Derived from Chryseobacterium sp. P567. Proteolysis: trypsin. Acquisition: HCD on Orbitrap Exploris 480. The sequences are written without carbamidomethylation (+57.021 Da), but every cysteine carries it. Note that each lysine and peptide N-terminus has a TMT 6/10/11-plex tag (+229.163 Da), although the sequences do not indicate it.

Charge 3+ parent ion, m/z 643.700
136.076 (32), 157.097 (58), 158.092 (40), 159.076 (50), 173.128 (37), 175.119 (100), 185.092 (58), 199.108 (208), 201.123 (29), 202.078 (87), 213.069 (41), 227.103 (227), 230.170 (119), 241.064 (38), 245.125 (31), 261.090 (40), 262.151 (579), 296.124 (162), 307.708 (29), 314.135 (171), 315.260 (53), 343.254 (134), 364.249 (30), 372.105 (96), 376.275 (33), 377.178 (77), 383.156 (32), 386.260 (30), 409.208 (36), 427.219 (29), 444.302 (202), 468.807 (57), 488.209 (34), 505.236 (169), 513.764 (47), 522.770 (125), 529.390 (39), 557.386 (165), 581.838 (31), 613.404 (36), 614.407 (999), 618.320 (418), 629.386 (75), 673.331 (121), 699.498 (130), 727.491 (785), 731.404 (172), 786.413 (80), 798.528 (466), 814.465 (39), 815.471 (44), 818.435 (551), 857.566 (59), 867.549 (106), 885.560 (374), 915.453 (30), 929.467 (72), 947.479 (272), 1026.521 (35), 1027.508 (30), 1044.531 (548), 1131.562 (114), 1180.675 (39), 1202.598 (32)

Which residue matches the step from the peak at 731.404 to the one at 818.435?
Difference 87.031, in line with serine (S) (residue mass 87.032).

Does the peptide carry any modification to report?
No modifications to list.

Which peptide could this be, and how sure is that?
ITIGLASPESILQDSR
Assignment confidence: almost certain, 99%

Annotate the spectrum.
* 175.119 = y1
* 262.151 = y2
* 377.178 = y3
* 505.236 = y4
* 618.320 = y5
* 731.404 = y6
* 818.435 = y7
* 947.479 = y8
* 1044.531 = y9
* 522.770 = y9^2
* 1131.562 = y10
* 1202.598 = y11
* 343.254 = b1
* 444.302 = b2
* 557.386 = b3
* 614.407 = b4
* 727.491 = b5
* 798.528 = b6
* 885.560 = b7
* 158.092 = y1-NH3
* 245.125 = y2-NH3
* 488.209 = y4-NH3
* 929.467 = y8-H2O
* 1026.521 = y9-H2O
* 1027.508 = y9-NH3
* 513.764 = y9-H2O^2
* 867.549 = b7-H2O
* 1180.675 = b10-H2O
* 315.260 = a1
* 529.390 = a3
* 699.498 = a5
* 857.566 = a7
* 157.097 = SP-CO internal
* 159.076 = AS internal
* 173.128 = SI-CO internal
* 185.092 = SP internal
* 199.108 = PE-CO internal
* 201.123 = SI internal
* 227.103 = PE internal
* 296.124 = SPE-H2O internal
* 314.135 = SPE internal
* 427.219 = PESI internal
* 230.170 = intact tag

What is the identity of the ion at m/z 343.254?
It is b1 at m/z 343.254: the first residue (I), charge 1+.

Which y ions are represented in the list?
y1, y2, y3, y4, y5, y6, y7, y8, y9, y10 and y11.

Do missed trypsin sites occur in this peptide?
Count: 0.